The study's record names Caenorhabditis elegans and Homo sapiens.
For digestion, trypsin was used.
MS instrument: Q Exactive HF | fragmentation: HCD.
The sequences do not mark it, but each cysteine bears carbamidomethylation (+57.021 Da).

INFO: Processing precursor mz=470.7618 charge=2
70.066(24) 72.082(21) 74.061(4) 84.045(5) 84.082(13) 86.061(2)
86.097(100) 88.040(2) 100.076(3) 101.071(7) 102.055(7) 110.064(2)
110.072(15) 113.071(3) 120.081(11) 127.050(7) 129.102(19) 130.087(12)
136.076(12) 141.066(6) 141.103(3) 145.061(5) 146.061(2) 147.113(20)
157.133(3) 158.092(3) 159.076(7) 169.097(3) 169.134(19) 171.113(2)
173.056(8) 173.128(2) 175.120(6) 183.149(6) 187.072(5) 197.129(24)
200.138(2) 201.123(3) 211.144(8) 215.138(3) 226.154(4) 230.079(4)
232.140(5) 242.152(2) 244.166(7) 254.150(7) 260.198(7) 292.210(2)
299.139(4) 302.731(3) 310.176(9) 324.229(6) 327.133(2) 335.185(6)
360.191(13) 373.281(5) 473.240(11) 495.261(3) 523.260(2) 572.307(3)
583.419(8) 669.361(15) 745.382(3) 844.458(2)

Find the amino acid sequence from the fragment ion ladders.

Neutral precursor mass: 939.509 Da, from m/z 470.7618 at charge 2+.

y-ion ladder, read starting at the C-terminus, from H2O plus a proton (19.018):
y1 147.113: +128.095 = K
y2 310.176: +163.063 = Y
y3 473.240: +163.064 = Y
y4 572.307: +99.067 = V
y5 669.361: +97.054 = P
Subtracting the last y ion from MH+: 271.16 = a gap, not read here

Reading, N- to C-terminus: [gap 271.16]PVYYK (unresolved stretches are given as masses).

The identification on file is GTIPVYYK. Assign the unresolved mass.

271.16 = GTI (calculated 271.153)
The peptide's calculated mass is 939.507 Da.

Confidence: confident, 99%
Matched peaks:
70.066,imm P
72.082,imm V
74.061,imm T
84.082,imm K-NH3
86.097,imm L/I
129.102,y1-H2O+
130.087,y1-NH3+
136.076,imm Y
141.066,b2-H2O+
147.113,y1+
159.076,b2+
169.134,PV-CO internal
183.149,IP-CO internal
197.129,PV internal
211.144,IP internal
215.138,TI internal
244.166,a3+
254.150,b3-H2O+
299.139,YY-CO internal
310.176,y2+
327.133,YY internal
335.185,y5++
360.191,PVY internal
473.240,y3+
572.307,y4+
669.361,y5+